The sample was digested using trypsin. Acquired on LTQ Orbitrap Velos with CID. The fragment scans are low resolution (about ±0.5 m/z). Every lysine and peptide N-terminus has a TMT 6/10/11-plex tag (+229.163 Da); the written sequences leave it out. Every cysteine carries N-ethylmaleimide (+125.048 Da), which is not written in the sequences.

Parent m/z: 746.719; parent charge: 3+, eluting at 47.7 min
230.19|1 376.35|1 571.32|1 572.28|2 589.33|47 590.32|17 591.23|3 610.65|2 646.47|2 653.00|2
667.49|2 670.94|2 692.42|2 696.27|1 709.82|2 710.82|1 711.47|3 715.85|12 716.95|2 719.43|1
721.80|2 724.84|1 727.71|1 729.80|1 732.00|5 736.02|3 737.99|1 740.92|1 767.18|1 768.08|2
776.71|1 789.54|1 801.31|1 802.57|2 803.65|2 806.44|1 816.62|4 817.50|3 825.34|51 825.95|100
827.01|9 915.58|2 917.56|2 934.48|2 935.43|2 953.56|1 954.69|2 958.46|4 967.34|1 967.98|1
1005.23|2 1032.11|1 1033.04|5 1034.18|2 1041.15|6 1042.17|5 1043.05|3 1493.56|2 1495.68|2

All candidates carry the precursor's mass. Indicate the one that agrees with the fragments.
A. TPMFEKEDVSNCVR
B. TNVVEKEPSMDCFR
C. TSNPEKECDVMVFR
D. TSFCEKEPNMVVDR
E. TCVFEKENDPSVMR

Candidate E, TCVFEKENDPSVMR.

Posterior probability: 0.99
Explained peaks: 589.33: y5; 590.32: y5 M+1; 653.00: y9^2; 768.08: b8^2; 816.62: b9-H2O^2; 825.34: b9^2; 917.56: b11^2; 934.48: b5; 935.43: b5 M+1